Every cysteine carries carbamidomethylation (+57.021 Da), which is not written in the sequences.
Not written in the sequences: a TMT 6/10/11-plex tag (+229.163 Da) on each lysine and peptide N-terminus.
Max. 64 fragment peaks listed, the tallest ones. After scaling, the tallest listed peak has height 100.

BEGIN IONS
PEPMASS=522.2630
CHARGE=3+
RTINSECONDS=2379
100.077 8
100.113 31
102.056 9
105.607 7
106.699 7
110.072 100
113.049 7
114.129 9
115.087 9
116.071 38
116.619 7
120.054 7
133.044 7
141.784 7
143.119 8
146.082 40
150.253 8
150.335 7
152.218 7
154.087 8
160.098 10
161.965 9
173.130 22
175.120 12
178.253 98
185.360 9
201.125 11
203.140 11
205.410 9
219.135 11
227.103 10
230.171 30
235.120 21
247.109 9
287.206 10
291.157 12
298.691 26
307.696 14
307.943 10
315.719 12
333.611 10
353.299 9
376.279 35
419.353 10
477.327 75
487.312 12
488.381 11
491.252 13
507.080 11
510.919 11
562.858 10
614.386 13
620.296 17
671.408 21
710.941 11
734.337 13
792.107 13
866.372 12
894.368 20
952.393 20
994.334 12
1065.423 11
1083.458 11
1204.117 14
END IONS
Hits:
  TCENCGHTK - confident, 99%
Formula: C57[13C]8H107N17[15N]2O21S2
Calculated mass: 1563.7539 Da
Mass error: +8.4 ppm
Cleavages seen: 7 of 8
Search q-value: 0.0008
Source protein: ATP-dependent endonuclease of the OLD family-like protein (Dhaf_0640, B8FV59)
Position in protein: 522-530
Protein's organism: Desulfitobacterium hafniense
Measured neutral mass: 1563.767 Da
Stretches of unproven order: T1-C2
Matched peaks: Imm-E = 102.056, Imm-H = 110.072, Imm-C(cam) = 133.044, tag ion = 230.171, y3-H2O^2+ = 298.691, y3^2+ = 307.696, y1 = 376.279, y2 = 477.327, b2 = 491.252, y3 = 614.386, b3 = 620.296, y4 = 671.408, b4 = 734.337, a5 = 866.372, b5 = 894.368

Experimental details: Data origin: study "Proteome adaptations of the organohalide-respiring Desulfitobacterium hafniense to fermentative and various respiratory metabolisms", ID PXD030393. organism=Desulfitobacterium hafniense DCB-2. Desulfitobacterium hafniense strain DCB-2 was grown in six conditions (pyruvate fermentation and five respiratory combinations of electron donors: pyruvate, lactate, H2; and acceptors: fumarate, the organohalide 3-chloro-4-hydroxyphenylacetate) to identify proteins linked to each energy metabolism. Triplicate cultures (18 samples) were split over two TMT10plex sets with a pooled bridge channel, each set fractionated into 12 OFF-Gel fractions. Digest: trypsin. Fragmentation was carried out by HCD, with Orbitrap Fusion Lumos as the instrument.